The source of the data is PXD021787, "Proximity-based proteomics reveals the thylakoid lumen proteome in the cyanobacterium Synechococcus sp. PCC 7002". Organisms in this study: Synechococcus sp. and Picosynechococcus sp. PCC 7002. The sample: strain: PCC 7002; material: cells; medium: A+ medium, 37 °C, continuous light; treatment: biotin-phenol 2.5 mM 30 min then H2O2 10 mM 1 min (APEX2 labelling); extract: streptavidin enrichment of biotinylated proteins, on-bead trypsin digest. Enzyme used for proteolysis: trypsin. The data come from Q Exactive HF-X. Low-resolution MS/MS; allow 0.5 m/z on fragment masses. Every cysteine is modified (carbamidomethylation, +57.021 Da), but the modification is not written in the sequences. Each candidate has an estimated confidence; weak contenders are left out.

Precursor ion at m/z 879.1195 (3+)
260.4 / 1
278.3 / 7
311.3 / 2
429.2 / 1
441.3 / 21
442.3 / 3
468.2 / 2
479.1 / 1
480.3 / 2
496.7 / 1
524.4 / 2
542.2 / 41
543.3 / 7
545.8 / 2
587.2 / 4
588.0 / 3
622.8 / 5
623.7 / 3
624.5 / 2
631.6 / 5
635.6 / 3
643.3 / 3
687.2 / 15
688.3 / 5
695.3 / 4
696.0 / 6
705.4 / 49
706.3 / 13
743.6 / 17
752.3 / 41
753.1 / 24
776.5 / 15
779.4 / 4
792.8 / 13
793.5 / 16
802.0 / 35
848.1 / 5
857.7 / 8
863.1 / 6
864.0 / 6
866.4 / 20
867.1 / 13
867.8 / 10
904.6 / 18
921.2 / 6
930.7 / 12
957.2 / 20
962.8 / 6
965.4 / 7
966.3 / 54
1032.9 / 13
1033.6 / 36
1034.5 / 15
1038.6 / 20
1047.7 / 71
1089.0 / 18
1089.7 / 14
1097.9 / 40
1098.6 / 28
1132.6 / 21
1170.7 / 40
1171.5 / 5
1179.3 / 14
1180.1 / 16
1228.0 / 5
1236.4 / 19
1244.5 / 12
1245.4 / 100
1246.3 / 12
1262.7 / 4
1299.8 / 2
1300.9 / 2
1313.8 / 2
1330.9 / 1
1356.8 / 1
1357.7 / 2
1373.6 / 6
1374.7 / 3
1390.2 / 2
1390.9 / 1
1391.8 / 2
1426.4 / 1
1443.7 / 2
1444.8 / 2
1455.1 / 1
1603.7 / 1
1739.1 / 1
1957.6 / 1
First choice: N[Deamidated]GVHIIDLVQTAQLVEQAYTYMK (good, 95%)
Mods: deamidation on N1 | Calculated monoisotopic mass: 2634.3363 Da | Intensity explained: 72% | Backbone bonds with an ion: 14 of 22 | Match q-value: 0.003
What each peak is:
| m/z | ion |
|---|---|
| 1245.4 | b22^2 or y10 |
| 1047.7 | b19^2 |
| 966.3 | b18^2 |
| 705.4 | y5 |
| 752.3 | b14^2 |
| 542.2 | y4 |
| 1170.7 | b21-H2O^2 |
| 1097.9 | b20^2 |
| 1033.6 | y8 |
| 802.0 | b15^2 |
| 441.3 | y3 |
| 1132.6 | y9 |
| 866.4 | b16^2 |
| 1038.6 | b19-H2O^2 |
| 957.2 | b18-H2O^2 |
| 1236.4 | b22-H2O^2 |
| 904.6 | y7 |
| 743.6 | b14-H2O^2 |
| 1180.1 | b21^2 |
| 1034.5 | y8 M+1 |
| 776.5 | y6 |
| 706.3 | y5 M+1 |
| 930.7 | b17^2 |
| 857.7 | b16-H2O^2 |
| 278.3 | y2 |
| 543.3 | y4 M+1 |
| 696.0 | b13^2 |
| 1373.6 | y11 |
| 962.8 | b9 |
| 622.8 | b12-H2O^2 |
| 1262.7 | b12 |
| 635.6 | b6 |
| 442.3 | y3 M+1 |
| 1374.7 | y11 M+1 |
| 545.8 | b10^2 |
| 1444.8 | y12 |